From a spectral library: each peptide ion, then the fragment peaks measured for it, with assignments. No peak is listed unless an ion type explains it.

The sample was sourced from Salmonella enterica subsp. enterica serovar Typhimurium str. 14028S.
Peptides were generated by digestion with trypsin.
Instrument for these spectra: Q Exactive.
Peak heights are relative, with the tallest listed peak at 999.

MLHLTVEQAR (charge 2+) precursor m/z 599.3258
217.136 50 a2
374.212 40 y3
382.191 314 b3
468.255 123 y8-H2O(2+)
533.804 47 y9(2+)
602.327 67 y5
703.373 687 y6
816.456 573 y7
953.515 999 y8
Conf.: confident

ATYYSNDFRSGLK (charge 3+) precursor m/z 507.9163
129.103 70 y1-H2O
130.086 61 y1-NH3
136.076 675 imm Y
145.097 152 a2
147.113 91 y1
155.081 15 b2-H2O
173.092 110 b2
223.108 32 int(YS-CO)
237.123 135 int(TY-CO)
247.108 16 int(TY-H2O)
251.102 24 int(YS)
260.197 16 y2
265.118 24 int(TY)
299.139 230 int(YY-CO)
318.144 30 b3-H2O
327.134 41 int(YY)
404.248 19 y4
468.747 55 y8(2+)
480.171 16 int(YSND)
560.351 17 y5
707.421 285 y6
725.851 25 y12(2+)
822.440 46 y7
936.490 136 y8
1005.509 37 y9-H2O
1006.491 104 y9-NH3
1023.523 999 y9
1168.568 84 y10-H2O
1186.575 967 y10
1332.631 56 y11-NH3
1349.651 474 y11
Conf.: confident